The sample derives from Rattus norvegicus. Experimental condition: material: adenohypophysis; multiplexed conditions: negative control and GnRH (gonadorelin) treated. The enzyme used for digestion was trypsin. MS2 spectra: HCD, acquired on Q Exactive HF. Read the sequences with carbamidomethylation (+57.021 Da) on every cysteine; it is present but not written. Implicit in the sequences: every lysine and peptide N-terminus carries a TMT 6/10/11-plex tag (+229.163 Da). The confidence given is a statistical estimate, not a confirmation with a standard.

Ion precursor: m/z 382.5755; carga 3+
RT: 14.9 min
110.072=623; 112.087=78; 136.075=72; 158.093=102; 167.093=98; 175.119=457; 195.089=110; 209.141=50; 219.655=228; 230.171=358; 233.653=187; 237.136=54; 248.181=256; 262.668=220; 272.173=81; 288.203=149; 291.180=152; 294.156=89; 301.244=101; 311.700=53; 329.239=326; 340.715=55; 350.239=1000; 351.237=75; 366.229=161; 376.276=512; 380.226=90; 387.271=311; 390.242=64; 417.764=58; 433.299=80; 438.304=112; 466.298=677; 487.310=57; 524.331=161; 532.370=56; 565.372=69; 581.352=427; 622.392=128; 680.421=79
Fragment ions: 175.12 = y(1), 288.20 = y(2), 387.27 = y(3), 524.33 = y(4), 262.67 = y(4)^2+, 581.35 = y(5), 291.18 = y(5)^2+, 680.42 = y(6), 340.72 = y(6)^2+, 329.24 = b(1), 466.30 = b(2), 233.65 = b(2)^2+, 565.37 = b(3), 622.39 = b(4), 311.70 = b(4)^2+, 380.23 = b(5)^2+, 158.09 = y(1)-NH3, 301.24 = a(1), 438.30 = a(2), 167.09 = int GH-CO, 195.09 = int GH, 209.14 = int HV-CO, 237.14 = int HV, 294.16 = int HVG, 110.07 = imm H, 112.09 = imm R-NH3, 230.17 = intact tag
Best candidate: VHVGHVIR 0.99
Modifications: only the fixed ones; Molecular formula: C49[13C]4H89N16[15N]O11; Theoretical neutral mass: 1144.7032 Da; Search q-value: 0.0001; Organism: Rattus norvegicus; Residues whose order the peaks leave open: none